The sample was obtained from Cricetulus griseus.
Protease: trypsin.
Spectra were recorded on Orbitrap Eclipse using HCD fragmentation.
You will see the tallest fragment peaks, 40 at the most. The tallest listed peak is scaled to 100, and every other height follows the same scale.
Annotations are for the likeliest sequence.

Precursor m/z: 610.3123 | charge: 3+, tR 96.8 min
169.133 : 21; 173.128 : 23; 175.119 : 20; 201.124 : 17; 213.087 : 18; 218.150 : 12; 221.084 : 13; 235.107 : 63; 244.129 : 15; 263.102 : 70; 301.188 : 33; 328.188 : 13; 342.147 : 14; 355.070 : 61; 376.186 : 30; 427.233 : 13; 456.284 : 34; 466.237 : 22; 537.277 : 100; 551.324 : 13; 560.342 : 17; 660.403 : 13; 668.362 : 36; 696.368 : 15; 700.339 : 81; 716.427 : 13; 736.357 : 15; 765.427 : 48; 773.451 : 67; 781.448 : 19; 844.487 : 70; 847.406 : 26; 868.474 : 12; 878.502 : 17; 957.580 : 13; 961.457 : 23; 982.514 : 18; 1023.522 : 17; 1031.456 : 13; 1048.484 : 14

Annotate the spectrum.
y1 at 175.12, b2 at 244.13, internal-DLV at 328.19, b4 at 456.28, y3 at 466.24, y4 at 537.28, b6 at 668.36, y5 at 700.34, b7 at 781.45, y6 at 847.41, b8 at 868.47, y7 at 961.46, b9 at 982.51, y8-NH3 at 1031.46, y8 at 1048.48

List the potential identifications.
KDLVPDLSNFYAQYR - 0.99

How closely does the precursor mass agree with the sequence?
The theoretical m/z is 610.3125, which gives an error of -0.3 ppm.

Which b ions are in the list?
b2, b4, b6, b7, b8 and b9.